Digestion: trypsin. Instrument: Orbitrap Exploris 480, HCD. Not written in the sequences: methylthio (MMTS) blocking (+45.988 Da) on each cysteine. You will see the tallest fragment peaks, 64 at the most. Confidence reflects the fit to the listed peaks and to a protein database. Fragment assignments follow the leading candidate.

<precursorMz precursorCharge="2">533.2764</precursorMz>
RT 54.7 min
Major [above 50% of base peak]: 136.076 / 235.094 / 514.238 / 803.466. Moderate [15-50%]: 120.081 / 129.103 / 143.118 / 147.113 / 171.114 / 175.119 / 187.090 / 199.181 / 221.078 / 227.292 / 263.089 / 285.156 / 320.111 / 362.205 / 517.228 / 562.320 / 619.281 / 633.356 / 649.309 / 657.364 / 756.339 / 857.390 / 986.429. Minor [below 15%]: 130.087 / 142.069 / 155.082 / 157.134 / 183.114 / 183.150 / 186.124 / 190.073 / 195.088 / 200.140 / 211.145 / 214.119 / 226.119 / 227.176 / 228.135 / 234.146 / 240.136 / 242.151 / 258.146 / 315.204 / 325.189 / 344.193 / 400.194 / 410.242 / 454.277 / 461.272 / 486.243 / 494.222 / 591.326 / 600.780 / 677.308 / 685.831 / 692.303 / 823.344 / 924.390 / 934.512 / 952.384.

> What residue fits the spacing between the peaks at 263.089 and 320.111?
Gap 57.022: glycine (G), residue mass 57.021.

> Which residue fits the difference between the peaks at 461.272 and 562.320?
The gap is 101.048, which matches threonine (T), residue mass 101.048.

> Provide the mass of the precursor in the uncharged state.
M = (m/z − 1.00728) × 2 = 1064.538 Da.

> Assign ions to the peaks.
- y1+ +K, 147.113
- y2+ +S, 234.146
- y3+ +Q, 362.205
- y4+ +V, 461.272
- y5+ +T, 562.320
- y6+ +A, 633.356
- y8+ +GL, 803.466
- y9+ +M, 934.512
- b2+ +MM, 263.089
- b3+ +G, 320.111
- y1-H2O+, 129.103
- y1-NH3+, 130.087
- y3-H2O+, 344.193
- a2+, 235.094
- int. GLA, 242.151

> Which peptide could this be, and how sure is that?
MMGLATVQSK (prob. 0.99)

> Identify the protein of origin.
Cytoplasmic 60S subunit biogenesis factor REI1 homolog 2 (REIL2, Q9ZQ18), residues 347 to 356 (not unique: other genes encoding it, 2).

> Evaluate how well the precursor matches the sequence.
Since the calculated m/z is 533.2752, the error works out to +2.3 ppm.

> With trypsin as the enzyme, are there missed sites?
It has none.